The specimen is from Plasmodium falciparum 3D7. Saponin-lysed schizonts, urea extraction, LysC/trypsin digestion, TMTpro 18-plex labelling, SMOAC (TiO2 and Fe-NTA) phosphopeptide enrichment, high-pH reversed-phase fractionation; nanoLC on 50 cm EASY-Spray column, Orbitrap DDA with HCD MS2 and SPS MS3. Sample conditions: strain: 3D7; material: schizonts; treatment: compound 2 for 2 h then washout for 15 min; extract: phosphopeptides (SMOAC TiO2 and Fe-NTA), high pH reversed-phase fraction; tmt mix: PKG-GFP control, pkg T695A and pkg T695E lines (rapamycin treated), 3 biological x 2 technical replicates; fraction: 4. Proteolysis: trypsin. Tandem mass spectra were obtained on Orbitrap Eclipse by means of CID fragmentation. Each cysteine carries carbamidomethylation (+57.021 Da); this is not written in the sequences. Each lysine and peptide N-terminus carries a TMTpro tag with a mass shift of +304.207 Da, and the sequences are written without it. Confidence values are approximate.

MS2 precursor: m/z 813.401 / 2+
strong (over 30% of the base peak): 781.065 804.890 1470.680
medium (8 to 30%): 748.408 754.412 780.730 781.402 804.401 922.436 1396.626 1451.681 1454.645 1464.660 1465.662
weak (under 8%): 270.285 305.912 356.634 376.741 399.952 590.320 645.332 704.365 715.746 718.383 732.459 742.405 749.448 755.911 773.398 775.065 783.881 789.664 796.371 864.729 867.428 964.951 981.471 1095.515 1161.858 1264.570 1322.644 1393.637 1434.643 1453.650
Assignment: GNNNYNNNLER (99%)
Calculated monoisotopic mass: 1624.7878 Da
Explained intensity: 36%
Bonds covered: 8 of 10
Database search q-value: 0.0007
From protein: Duffy binding-like merozoite surface protein (PF3D7_1035700, Q8IJ52)
Location: 517-527
Taxon: Plasmodium falciparum
Precursor neutral mass: 1624.787 Da
Peak annotations: 590.320 -> b(3); 645.332 -> y(5); 704.365 -> b(4); 804.401 -> precursor-H2O^2+; 804.890 -> precursor-NH3^2+; 867.428 -> b(5); 922.436 -> y(7); 981.471 -> b(6); 1095.515 -> b(7); 1264.570 -> y(10); 1322.644 -> b(9); 1451.681 -> b(10)